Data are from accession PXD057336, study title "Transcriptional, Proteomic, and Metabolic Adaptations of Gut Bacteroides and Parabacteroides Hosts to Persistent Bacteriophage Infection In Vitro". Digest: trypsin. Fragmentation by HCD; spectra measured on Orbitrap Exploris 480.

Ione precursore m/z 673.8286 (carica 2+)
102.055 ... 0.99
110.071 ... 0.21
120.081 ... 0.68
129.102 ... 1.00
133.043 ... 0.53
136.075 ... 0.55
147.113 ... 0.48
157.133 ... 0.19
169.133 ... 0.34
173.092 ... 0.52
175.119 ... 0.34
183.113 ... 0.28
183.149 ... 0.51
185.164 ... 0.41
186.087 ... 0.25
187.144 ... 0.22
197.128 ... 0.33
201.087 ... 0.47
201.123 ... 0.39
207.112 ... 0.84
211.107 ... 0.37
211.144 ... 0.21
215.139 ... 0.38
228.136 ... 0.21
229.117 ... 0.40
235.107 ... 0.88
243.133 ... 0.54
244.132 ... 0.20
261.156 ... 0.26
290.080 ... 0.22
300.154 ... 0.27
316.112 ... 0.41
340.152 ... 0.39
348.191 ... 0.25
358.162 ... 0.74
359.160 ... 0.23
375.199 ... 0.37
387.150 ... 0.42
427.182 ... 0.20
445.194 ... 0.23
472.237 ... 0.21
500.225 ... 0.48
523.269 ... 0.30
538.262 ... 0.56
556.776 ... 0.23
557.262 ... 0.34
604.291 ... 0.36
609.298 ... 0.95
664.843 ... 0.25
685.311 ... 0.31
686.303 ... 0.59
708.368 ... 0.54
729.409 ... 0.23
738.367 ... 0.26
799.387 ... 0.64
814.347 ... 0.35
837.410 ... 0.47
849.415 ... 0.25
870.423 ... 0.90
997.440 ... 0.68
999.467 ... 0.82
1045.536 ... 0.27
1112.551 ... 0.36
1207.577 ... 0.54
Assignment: SFLEALEMNHR [confident, 99%]
Molecular formula: C58H91N17O18S | Theoretical neutral mass: 1345.6449 Da | Precursor mass error: -1.6 ppm | Explained intensity: 29% | Source protein: ATP synthase subunit alpha (atpA, A0A6N2U709) | Protein positions: 485-495 | Precursor neutral mass: 1345.643 Da | Order not fixed by the main ion series: S1-F2, M8-H10
Annotated peaks:
Imm-E 102.055
Imm-H 110.071
Imm-F 120.081
y(1)+ 175.119
a(2)+ 207.112
b(2)+ 235.107
b(3)+ 348.191
y(9)++ 556.776
y(4)+ 557.262
y(5)+ 686.303
y(6)+ 799.387
y(7)+ 870.423
y(8)+ 999.467
y(9)+ 1112.551
Probable second peptide in the scan: AEDAINAEPLC[Carbamidomethyl]EVAYNNK, charge 3, m/z 674.31; its peaks: y(1)+ 147.113, b(2)+ 201.087, y(2)+ 261.156, b(3)+ 316.112, y(3)+ 375.199, b(4)+ 387.150, y(4)+ 538.262, y(5)+ 609.298, b(7)+ 685.311, y(6)+ 708.368, y(7)+ 837.410, y(8)+ 997.440, y(10)+ 1207.577